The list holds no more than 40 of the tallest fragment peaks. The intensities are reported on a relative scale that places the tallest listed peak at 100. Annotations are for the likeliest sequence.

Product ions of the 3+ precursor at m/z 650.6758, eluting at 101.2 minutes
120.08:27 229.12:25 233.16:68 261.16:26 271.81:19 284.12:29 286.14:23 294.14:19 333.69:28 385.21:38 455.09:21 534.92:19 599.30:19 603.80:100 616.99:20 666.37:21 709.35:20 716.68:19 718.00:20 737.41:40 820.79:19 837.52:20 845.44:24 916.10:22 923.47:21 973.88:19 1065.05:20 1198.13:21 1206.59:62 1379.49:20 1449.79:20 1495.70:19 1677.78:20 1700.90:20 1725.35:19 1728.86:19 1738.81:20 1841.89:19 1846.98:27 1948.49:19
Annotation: 666.37 y5; 333.69 y5^2; 737.41 y6; 923.47 y8; 1206.59 y11; 603.80 y11^2; 845.44 y16^2; 261.16 b2; 233.16 a2; 284.12 int PAD; 286.14 int GVE; 385.21 int GVEV; 120.08 imm(F)
Rank 1: LFGVEVVPADGEAPVWHK, 0.90
Calculated monoisotopic mass: 1949.0047 Da | Share of listed intensity explained: 48% | Bonds covered: 5 of 17 | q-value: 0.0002 | From protein: oligopeptidase A (CHLRE_13g572900v5, A0A2K3CZT0) | Location: 459-476 | Order not fixed by the main ion series: L1-F2, G3-V7, P8-D10, G11-E12, P14-K18

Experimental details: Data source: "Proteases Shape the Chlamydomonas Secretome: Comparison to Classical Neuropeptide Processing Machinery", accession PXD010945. Source species: Chlamydomonas reinhardtii. The proteins underwent trypsin digestion. The spectra were recorded on Orbitrap Fusion.